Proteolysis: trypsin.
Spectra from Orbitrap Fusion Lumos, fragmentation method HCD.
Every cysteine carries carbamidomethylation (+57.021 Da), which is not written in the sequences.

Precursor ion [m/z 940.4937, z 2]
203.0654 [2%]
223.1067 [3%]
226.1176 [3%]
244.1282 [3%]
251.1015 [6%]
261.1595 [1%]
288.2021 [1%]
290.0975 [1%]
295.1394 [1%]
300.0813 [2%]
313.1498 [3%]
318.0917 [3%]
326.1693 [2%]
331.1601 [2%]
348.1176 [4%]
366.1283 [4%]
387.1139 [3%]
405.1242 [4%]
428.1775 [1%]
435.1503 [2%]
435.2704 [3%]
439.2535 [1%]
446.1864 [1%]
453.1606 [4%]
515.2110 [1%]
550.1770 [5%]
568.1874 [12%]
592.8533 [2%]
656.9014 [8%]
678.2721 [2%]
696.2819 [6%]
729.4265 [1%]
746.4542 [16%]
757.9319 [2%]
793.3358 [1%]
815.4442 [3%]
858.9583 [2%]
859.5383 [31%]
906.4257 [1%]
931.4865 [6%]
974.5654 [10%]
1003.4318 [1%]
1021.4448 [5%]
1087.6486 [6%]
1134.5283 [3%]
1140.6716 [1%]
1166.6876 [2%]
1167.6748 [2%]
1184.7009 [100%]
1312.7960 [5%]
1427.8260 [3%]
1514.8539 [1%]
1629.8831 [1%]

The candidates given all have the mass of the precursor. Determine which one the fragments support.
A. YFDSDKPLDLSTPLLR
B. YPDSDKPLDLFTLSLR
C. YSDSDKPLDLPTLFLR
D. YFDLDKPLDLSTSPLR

Result: C, YSDSDKPLDLPTLFLR. Match counts for b and y ions: 2 for A, 2 for B, 25 for C and 2 for D.

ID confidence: 0.99
Peak assignments:
288.2021 y2
435.2704 y3
746.4542 y6
859.5383 y7
974.5654 y8
1087.6486 y9
1184.7009 y10
592.8533 y10^2+
1312.7960 y11
656.9014 y11^2+
1427.8260 y12
1514.8539 y13
757.9319 y13^2+
1629.8831 y14
815.4442 y14^2+
858.9583 y15^2+
251.1015 b2
366.1283 b3
453.1606 b4
568.1874 b5
696.2819 b6
793.3358 b7
906.4257 b8
1021.4448 b9
1134.5283 b10
729.4265 y6-NH3
1166.6876 y10-H2O
1167.6748 y10-NH3
348.1176 b3-H2O
435.1503 b4-H2O
550.1770 b5-H2O
678.2721 b6-H2O
1003.4318 b9-H2O
223.1067 a2
931.4865 parent-H2O^2+
203.0654 int(SD)
244.1282 int(DK)
261.1595 int(LF)
290.0975 int(SDS)
300.0813 int(DSD-H2O)
313.1498 int(SDK-H2O)
318.0917 int(DSD)
326.1693 int(PLD)
331.1601 int(SDK)
405.1242 int(SDSD)
439.2535 int(PLDL)
446.1864 int(DSDK)